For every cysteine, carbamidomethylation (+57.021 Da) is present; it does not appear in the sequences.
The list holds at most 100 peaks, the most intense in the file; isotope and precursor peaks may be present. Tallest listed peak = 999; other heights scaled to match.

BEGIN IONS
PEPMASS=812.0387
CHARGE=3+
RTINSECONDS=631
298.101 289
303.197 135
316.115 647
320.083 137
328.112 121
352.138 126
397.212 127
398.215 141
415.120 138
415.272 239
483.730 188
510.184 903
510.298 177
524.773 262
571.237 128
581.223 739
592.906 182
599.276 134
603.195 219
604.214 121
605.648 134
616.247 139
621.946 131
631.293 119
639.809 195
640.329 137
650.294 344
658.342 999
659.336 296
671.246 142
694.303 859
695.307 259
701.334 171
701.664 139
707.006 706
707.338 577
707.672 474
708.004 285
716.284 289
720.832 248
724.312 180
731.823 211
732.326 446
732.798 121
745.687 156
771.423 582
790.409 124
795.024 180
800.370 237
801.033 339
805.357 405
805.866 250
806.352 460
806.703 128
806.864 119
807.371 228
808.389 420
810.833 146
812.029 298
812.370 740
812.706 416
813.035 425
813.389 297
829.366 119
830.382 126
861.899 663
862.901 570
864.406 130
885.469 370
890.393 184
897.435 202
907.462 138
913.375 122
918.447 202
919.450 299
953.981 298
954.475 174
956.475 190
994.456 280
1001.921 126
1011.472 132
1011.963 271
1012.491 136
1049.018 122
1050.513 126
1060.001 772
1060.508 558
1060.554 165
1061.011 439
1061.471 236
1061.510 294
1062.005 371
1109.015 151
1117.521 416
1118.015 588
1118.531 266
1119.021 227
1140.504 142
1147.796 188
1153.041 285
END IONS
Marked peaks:
658.342 y6
771.423 y7
885.469 y8
524.773 y9^2+
650.294 y11^2+
731.823 y12^2+
805.357 y13^2+
861.899 y14^2+
918.447 y15^2+
953.981 y16^2+
1011.472 y17^2+
1060.001 y18^2+
707.006 y18^3+
1117.521 y19^2+
1153.041 y20^2+
316.115 b3
640.329 y6-H2O
1109.015 y19-NH3^2+
298.101 b3-H2O
510.184 b5-H2O
581.223 b6-H2O
694.303 b7-H2O
806.352 p-NH3^3+
328.112 int(DPD)
397.212 int(PDAL)
415.120 int(YND(na))
695.307 b7-H2O iso1
707.338 y18^3+ iso1
707.672 y18^3+ iso2
708.004 y18^3+ iso3
954.475 y16^2+ iso1
1060.508 y18^2+ iso1
1061.011 y18^2+ iso2
1061.510 y18^2+ iso3
1118.015 y19^2+ iso1
Matches: {"EADPDALLFYNDYNIEDLGPK and a sodium ion in place of a proton (+21.982 Da), position not fixed by the fragments": "good"}
Source protein: Endo-1,4-beta-xylanase Z (xynZ, P10478) | Neutral mass: 2433.094 Da

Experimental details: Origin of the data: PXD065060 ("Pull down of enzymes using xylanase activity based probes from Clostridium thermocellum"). Taxonomy: Acetivibrio thermocellus DSM 2360. Sample details: strain: DSM 2360; material: secretome; medium: MTC medium with cellobiose. The protein sample was treated with trypsin for digestion. Acquisition instrument: timsTOF HT.